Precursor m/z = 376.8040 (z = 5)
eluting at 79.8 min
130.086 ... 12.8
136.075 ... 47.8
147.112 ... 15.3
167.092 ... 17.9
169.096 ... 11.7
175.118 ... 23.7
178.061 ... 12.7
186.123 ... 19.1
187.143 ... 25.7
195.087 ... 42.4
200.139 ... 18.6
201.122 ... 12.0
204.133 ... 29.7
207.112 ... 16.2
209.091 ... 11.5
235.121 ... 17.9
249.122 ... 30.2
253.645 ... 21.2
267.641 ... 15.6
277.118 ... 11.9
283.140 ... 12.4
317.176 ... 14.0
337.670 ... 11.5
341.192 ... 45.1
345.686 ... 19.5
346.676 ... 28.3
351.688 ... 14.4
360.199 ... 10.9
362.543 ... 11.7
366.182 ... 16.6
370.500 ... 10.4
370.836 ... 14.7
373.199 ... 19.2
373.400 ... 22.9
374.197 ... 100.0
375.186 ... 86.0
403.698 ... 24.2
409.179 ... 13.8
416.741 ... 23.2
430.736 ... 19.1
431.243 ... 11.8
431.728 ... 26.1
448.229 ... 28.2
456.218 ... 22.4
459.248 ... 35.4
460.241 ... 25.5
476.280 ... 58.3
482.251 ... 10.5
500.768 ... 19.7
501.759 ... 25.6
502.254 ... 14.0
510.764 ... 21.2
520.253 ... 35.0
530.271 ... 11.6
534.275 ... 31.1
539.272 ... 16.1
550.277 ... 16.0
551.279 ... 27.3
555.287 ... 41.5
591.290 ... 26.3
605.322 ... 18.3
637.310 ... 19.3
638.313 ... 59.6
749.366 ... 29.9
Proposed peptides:
* [Carbamidomethyl]-NKPHVNIGTIGHVDHGK, 45%
* NK[Carbamidomethyl]PHVNIGTIGHVDHGK, 20%
* NKPH[Carbamidomethyl]VNIGTIGHVDHGK, 5%
The site of the modification is ambiguous.
Fragment matches for the leading candidate: b6^2 = 374.197 | y7^2 = 375.186 | y3 = 341.192 | int(GH) = 195.087 | y5 = 555.287 | b8^2 = 459.248 | b4 = 534.275 | y7 = 749.366 | y2 = 204.133 | y6^2 = 346.676 | int(PHVN) = 448.229 | y8^2 = 431.728 | y10-H2O^2 = 501.759 | precursor-NH3^5 = 373.400 | y4 = 456.218 | y10^2 = 510.764 | b9-H2O^2 = 500.768 | precursor-H2O^5 = 373.199 | y2-H2O = 186.123 | b7^2 = 430.736 | int(GH-CO) = 167.092 | y7-H2O^2 = 366.182 | b4^2 = 267.641 | y1 = 147.112 | b5^2 = 317.176 | y10-NH3^2 = 502.254 | int(GHVD) = 409.179 | y1-NH3 = 130.086 | b2-NH3 = 283.140 | y6-H2O^2 = 337.670 | y9^2 = 482.251

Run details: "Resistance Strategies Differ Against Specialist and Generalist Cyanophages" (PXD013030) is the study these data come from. Experimental condition: organism: Synechococcus; treatment: cyanophage infection. Protein digestion was performed with trypsin. Acquired on Q Exactive with HCD.